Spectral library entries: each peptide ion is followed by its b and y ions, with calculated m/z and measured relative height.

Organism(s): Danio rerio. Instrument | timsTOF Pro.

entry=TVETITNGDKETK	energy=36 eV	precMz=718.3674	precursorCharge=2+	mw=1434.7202
mz rel_int ion
201.1234 922 b2
248.1605 692 y2
330.1660 722 b3
377.2031 707 y3
431.2137 722 b4
505.2980 154 y4
544.2977 323 b5
620.3250 338 y5
677.3464 430 y6
791.3893 338 y7
892.4371 569 y8
1005.5211 999 y9
1059.5317 169 b10
1106.5688 353 y10
1188.5742 307 b11
1235.6113 292 y11
$$$$

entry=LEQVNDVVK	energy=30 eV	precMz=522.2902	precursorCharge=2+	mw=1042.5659
mz rel_int ion
246.1812 161 y2
345.2496 370 y3
371.1925 999 b3
460.2766 177 y4
470.2609 838 b4
574.3195 790 y5
673.3879 322 y6
699.3308 644 b6
801.4465 210 y7
930.4891 177 y8
$$$$

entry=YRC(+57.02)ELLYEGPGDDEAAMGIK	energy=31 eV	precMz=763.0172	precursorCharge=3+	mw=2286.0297
mz rel_int ion
317.2183 262 y3
448.2588 434 y4
480.2024 192 b3
499.7419 818 b7²⁺
503.7291 293 y10²⁺
519.2960 383 y5
552.2555 656 y11²⁺
564.2631 333 b8²⁺
580.7662 999 y12²⁺
590.3331 979 y6
592.7739 585 b9²⁺
609.2449 424 b4
645.2875 676 y13²⁺
719.3756 101 y7
722.3290 202 b5
726.8192 333 y14²⁺
727.3245 282 b12²⁺
784.8380 182 b13²⁺
834.4026 454 y8
835.4131 717 b6
949.4295 303 y9
984.4399 91 y18²⁺
998.4764 121 b7
1006.4510 91 y10
1014.4273 454 b18²⁺
1103.5038 232 y11
1127.5190 232 b8
1160.5253 323 y12
1184.5405 717 b9
1453.6416 91 b12
$$$$

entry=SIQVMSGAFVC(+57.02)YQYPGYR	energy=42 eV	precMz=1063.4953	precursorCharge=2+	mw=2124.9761
mz rel_int ion
329.1819 252 b3
338.1823 459 y2
395.2037 351 y3
428.2504 531 b4
492.2565 909 y4
559.2908 999 b5
646.3229 81 b6
655.3198 396 y5
703.3444 279 b7
774.3815 702 b8
783.3784 342 y6
921.4499 171 b9
946.4418 198 y7
1020.5182 720 b10
1106.4724 81 y8
1352.6093 189 y10
1480.6678 261 y12
$$$$

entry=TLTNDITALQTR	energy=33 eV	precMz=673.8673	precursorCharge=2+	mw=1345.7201
mz rel_int ion
215.1390 568 b2
276.1666 386 y2
316.1867 340 b3
404.2252 303 y3
430.2296 204 b4
517.3093 999 y4
545.2566 734 b5
588.3464 409 y5
658.3406 325 b6
689.3940 681 y6
802.4781 159 y7
830.4254 151 b8
917.5051 280 y8
1031.5480 340 y9
1132.5957 272 y10
$$$$

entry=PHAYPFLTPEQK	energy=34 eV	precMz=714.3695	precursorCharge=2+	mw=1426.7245
mz rel_int ion
235.1190 911 b2
275.1714 132 y2
306.1561 999 b3
404.2140 455 y3
469.2194 793 b4
501.2668 764 y4
566.2722 279 b5
602.3144 632 y5
713.3406 852 b6
715.3985 514 y6
826.4246 632 b7
862.4669 441 y7
927.4723 132 b8
959.5197 661 y8
1122.5830 323 y9
1153.5676 558 b10
1193.6201 720 y10
$$$$

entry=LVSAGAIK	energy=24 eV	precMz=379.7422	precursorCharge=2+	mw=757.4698
mz rel_int ion
260.1969 145 y2
331.2340 182 y3
388.2554 199 y4
459.2926 91 y5
499.2875 105 b6
546.3246 999 y6
645.3930 302 y7
$$$$

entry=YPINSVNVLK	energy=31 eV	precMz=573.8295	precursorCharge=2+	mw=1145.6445
mz rel_int ion
260.1969 460 y2
261.1234 912 b2
359.2653 474 y3
374.2074 510 b3
473.3082 372 y4
488.2504 438 b4
572.3766 262 y5
575.2824 394 b5
659.4086 481 y6
674.3508 678 b6
773.4516 642 y7
788.3937 999 b7
886.5356 379 y8
887.4622 460 b8
983.5884 66 y9
1000.5462 139 b9
$$$$

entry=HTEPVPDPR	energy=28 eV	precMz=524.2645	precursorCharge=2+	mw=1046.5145
mz rel_int ion
239.1139 239 b2
272.1717 466 y2
368.1565 414 b3
465.2092 92 b4
484.2514 88 y4
564.2776 677 b5
583.3198 267 y5
680.3726 418 y6
776.3574 999 b7
809.4152 402 y7
910.4629 159 y8
$$$$

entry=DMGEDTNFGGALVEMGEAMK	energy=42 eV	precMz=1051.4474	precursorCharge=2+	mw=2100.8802
mz rel_int ion
247.0747 570 b2
278.1533 228 y2
304.0962 412 b3
349.1904 359 y3
433.1388 596 b4
478.2330 307 y4
535.2545 456 y5
548.1657 570 b5
649.2134 447 b6
666.2949 999 y6
763.2563 245 b7
795.3375 815 y7
894.4059 517 y8
910.3247 631 b8
967.3462 368 b9
1007.4900 105 y9
1024.3677 79 b10
1078.5271 114 y10
1095.4048 228 b11
1135.5486 456 y11
1192.5701 359 y12
1208.4888 333 b12
1307.5573 289 b13
1339.6384 430 y13
1453.6814 88 y14
$$$$